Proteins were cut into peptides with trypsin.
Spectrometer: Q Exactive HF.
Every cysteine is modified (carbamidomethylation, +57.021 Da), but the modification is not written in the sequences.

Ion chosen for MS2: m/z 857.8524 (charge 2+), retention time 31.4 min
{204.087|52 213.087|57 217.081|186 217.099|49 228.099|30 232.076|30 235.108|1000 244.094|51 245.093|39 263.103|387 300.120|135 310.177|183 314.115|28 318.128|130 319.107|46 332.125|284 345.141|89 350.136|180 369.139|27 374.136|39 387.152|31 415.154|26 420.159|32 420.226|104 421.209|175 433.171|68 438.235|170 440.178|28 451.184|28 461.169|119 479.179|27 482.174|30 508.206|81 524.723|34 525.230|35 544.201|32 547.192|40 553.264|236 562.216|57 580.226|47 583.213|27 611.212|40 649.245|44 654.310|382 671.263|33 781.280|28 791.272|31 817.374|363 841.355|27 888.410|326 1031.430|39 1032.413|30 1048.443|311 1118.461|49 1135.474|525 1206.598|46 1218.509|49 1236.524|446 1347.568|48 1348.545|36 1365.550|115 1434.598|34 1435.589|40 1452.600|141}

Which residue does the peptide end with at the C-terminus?
Lysine (K)

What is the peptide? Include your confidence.
DFSETSCAYTDQYK
P(correct): 0.99

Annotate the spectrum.
a2 at 235.108 | y9 at 1135.474 | y10 at 1236.524 | b2 at 263.103 | y5 at 654.310 | y6 at 817.374 | y7 at 888.410 | y8 at 1048.443 | b3-H2O at 332.125 | y4 at 553.264 | int. SE at 217.081 | y2 at 310.177 | b3 at 350.136 | y3-NH3 at 421.209 | y3 at 438.235 | y12 at 1452.600 | int. SET-H2O at 300.120 | int. SET at 318.128 | b4-H2O at 461.169 | y3-H2O at 420.226 | int. TDQ at 345.141 | int. YTDQ at 508.206 | b5-H2O at 562.216 | int. DQ at 244.094 | y10-H2O at 1218.509 | b5 at 580.226 | int. SCA at 319.107 | b6-H2O at 649.245 | b2-H2O at 245.093 | y11-NH3 at 1348.545 | y8++ M+1 at 525.230 | y8++ at 524.723 | y12-H2O at 1434.598 | int. TSCA at 420.159 | int. CA at 232.076 | int. SCAY at 482.174 | a4 at 451.184 | b4 at 479.179

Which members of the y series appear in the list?
y2, y3, y4, y5, y6, y7, y8, y9, y10 and y12.

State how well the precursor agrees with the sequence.
Calc. m/z 857.8487, error +4.3 ppm.

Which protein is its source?
Insecticyanin-A-like (LOC113522219, A0ABM3MZ02), residues 188 to 201.